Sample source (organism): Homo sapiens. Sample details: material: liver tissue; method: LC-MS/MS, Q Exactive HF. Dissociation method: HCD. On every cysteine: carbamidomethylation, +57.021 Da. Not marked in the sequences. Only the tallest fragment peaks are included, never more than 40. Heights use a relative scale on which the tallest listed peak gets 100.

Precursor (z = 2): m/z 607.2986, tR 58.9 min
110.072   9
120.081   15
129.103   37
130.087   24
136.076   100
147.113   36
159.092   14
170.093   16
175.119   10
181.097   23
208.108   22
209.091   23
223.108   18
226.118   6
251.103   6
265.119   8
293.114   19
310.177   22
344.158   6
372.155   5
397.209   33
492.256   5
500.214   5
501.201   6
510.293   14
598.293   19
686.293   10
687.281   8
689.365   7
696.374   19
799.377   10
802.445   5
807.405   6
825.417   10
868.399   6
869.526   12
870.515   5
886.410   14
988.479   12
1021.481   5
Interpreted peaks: immonium Y (136.08), y1-H2O+ (129.10), y1+ (147.11), y3+ (397.21), y1-NH3+ (130.09), b2-NH3+ (209.09), y2+ (310.18), b2-H2O+ (208.11), y5+ (696.37), prec-H2O++ (598.29), YE internal (293.11), SY-CO internal (223.11), immonium W (159.09), b7-H2O+ (886.41), y4+ (510.29), y7+ (988.48), b5-H2O+ (686.29), b6-H2O+ (799.38), y6+ (825.42), b5-NH3+ (687.28), YE-CO internal (265.12), SY internal (251.10), b4-NH3+ (501.20), y6-H2O+ (807.41), b2+ (226.12), b4-H2O+ (500.21), b3-NH3+ (372.16)
Suggested sequence: QPYEWLSYK
ID confidence: 99%
Theoretical neutral mass: 1212.5815 Da; Precursor mass error: +0.9 ppm; Intensity explained: 80%; Bond coverage: 7 of 8; Protein match: Long-chain-fatty-acid--CoA ligase 1 (ACSL1, P33121); Species: Homo sapiens; Precursor neutral mass: 1212.583 Da